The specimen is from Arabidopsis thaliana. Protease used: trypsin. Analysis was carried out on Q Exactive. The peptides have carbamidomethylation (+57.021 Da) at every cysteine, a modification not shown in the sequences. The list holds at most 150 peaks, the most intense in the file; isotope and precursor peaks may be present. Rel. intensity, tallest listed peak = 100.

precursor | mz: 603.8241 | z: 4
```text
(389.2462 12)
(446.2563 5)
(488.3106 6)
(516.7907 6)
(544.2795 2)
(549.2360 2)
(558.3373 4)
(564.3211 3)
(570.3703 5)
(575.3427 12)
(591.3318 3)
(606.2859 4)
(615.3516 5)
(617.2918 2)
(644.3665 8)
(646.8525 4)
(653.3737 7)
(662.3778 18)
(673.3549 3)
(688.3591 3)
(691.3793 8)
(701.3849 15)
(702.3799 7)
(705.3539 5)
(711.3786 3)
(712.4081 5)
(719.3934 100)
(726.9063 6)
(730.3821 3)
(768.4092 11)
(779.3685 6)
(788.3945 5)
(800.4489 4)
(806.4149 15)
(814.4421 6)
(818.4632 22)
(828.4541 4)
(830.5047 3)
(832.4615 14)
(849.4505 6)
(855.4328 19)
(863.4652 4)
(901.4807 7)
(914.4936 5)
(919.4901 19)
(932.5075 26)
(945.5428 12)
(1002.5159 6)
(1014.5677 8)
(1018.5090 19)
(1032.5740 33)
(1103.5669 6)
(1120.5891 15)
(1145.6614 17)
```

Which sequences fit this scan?
TVDFKNTLLIM[+15.9949]TSNVGSSVIEK
Estimated confidence: 99%
Other contenders: nothing close

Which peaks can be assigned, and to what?
389.2462 = y3 | 488.3106 = y4 | 516.7907 = b9^2 | 564.3211 = b10-H2O^2 | 575.3427 = y5 | 644.3665 = y6-H2O | 646.8525 = b11^2 | 662.3778 = y6 | 701.3849 = y7-H2O | 705.3539 = b6 | 719.3934 = y7 | 788.3945 = b7-H2O | 800.4489 = y8-H2O | 806.4149 = b7 | 818.4632 = y8 | 901.4807 = b8-H2O | 914.4936 = y9-H2O | 919.4901 = b8 | 932.5075 = y9 | 1002.5159 = y10-NH3 | 1014.5677 = b9-H2O | 1032.5740 = b9 | 1103.5669 = y11-NH3 | 1120.5891 = y11 | 1145.6614 = b10

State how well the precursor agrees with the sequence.
With a calculated m/z of 603.8227, the error comes to +2.3 ppm.

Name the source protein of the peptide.
Chaperone protein ClpC1, chloroplastic (CLPC1, Q9FI56), residues 746 to 767; it is shared, with other genes numbering 4.

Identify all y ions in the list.
y3, y4, y5, y6, y7, y8, y9 and y11.